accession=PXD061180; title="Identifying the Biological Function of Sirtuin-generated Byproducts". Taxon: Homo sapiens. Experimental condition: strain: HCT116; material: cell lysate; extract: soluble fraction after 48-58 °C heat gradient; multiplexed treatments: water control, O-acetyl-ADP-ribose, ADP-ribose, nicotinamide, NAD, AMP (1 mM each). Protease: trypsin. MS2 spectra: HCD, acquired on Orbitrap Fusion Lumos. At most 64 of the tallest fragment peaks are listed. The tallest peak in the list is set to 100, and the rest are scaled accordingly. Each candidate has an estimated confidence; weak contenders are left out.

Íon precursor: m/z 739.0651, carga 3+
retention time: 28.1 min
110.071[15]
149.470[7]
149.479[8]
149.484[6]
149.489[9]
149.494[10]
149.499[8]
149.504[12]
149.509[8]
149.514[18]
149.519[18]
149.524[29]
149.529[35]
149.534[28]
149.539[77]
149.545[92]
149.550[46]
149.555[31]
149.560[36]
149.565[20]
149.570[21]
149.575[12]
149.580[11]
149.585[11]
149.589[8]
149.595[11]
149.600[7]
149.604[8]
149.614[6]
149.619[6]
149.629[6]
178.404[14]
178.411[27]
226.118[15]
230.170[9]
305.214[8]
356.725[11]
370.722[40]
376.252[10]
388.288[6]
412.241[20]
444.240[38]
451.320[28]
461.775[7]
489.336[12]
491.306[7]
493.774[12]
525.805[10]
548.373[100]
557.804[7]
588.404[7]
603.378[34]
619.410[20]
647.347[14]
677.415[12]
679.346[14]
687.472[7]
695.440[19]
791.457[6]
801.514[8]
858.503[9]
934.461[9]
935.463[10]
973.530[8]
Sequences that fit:
1. [TMTpro]-ALNHM[Oxidation]VQQDYFPK[TMTpro] (confidence 0.99)
Mods: a TMTpro tag on the N-terminus, oxidation on M5 and a TMTpro tag on K13
Chemical formula: C88[13C]14H157N21[15N]4O27S
Mass error: -0.8 ppm
Explained intensity: 30%
Protein: Ran GTPase-activating protein 1 (RANGAP1, P46060)
Location: 541-553
Organism: Homo sapiens
Cleavage: one end was not made by the enzyme
Ion assignments:
y2: 548.373
b4^2: 370.722
b5^2: 444.240
b3: 603.378
y1: 451.320
y3: 695.440
imm H: 110.071
b9^2: 679.346
b2: 489.336
b6^2: 493.774
b1: 376.252
y4: 858.503
whole tag: 305.214
y5: 973.530
b7^2: 557.804